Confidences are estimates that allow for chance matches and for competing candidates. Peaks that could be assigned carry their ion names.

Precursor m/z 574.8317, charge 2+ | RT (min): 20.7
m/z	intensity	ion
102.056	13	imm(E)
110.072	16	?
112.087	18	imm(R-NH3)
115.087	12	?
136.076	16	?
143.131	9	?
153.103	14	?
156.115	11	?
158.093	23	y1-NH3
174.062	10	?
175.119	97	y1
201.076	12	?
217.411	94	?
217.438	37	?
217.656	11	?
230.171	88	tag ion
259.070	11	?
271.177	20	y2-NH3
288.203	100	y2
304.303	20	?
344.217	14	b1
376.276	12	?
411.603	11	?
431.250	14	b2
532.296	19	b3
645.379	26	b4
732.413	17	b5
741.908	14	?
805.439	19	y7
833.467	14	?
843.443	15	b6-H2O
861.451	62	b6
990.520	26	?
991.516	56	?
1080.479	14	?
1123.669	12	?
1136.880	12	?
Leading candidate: (+229.16)-NSTISELR
Match confidence: near certain, 99%
Alternative assignments: none in contention
Mods: a TMT 6/10/11-plex tag on the N-terminus
Molecular formula: C45[13C]4H86N13[15N]O17
Precursor mass error: +7.7 ppm
Share of listed intensity explained: 55%
Bond coverage: 7 of 7
From protein: Desmoplakin (Dsp, F1LMV6)
Protein positions: 1753-1760
Taxon: Rattus norvegicus
Neutral mass: 1147.649 Da
Stretches of unproven order: none

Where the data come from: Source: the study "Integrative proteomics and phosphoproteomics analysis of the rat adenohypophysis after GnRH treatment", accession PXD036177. The sample originates from Rattus norvegicus. The study asks how gonadotropin-releasing hormone (GnRH) stimulation changes protein abundance and protein phosphorylation in the rat adenohypophysis, in relation to FSH synthesis and secretion. Male rats received a GnRH analog (gonadorelin) or served as negative controls, three pooled replicates per group. Samples were TMT-labelled, combined, fractionated by high-pH HPLC and analysed for the proteome and an IMAC-enriched phosphoproteome. Conditions of this sample: material: adenohypophysis; multiplexed conditions: negative control and GnRH (gonadorelin) treated. For digestion, trypsin was used. MS2 spectra: HCD, acquired on Q Exactive HF.